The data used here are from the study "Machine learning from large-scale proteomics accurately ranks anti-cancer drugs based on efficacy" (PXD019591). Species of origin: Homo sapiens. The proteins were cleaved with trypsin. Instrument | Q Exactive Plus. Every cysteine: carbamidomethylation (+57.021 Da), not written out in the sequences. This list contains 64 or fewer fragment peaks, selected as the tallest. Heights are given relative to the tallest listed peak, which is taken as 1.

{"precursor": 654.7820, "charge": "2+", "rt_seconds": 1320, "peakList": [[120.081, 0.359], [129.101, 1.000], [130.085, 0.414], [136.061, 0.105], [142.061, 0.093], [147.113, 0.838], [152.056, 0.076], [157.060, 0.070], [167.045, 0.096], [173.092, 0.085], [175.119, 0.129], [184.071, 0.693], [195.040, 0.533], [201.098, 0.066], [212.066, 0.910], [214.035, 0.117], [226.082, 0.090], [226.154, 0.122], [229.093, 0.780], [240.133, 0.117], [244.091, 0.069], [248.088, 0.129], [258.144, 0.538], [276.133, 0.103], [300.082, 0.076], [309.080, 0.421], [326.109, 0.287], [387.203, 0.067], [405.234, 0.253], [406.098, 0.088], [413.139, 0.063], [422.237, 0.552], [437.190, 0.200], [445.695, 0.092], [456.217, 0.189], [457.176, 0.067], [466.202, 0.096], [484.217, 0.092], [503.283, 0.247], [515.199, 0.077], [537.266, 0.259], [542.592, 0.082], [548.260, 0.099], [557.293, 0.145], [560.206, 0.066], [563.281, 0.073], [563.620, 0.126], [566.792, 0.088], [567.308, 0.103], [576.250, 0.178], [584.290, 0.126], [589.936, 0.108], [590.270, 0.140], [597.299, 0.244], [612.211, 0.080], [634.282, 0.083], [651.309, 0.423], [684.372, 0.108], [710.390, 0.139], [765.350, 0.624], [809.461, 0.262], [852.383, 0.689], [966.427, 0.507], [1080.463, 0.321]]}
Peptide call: NNNNSNNDFQK 0.99
Elemental formula: C51H77N19O22 | Theoretical neutral mass: 1307.5491 Da | Error: +0.3 ppm | Share of listed intensity explained: 57% | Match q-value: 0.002 | Source protein: Thyroid hormone receptor-associated protein 3 (THRAP3, Q9Y2W1) | Protein positions: 852-862 | Organism: Homo sapiens | Observed mass: 1307.549 Da | Specificity: one end was not made by the enzyme
Ion assignments: {"129.101": "y1-H2O+", "212.066": "b2-NH3+", "147.113": "y1+", "229.093": "b2+", "852.383": "y7+", "765.350": "y6+", "422.237": "y3+", "258.144": "y2-NH3+", "966.427": "y8+", "651.309": "y5+", "130.085": "y1-NH3+", "120.081": "immonium F", "1080.463": "y9+", "326.109": "b3-NH3+", "537.266": "y4+", "276.133": "internal-FQ", "634.282": "y5-NH3+", "457.176": "b4+", "201.098": "a2+"}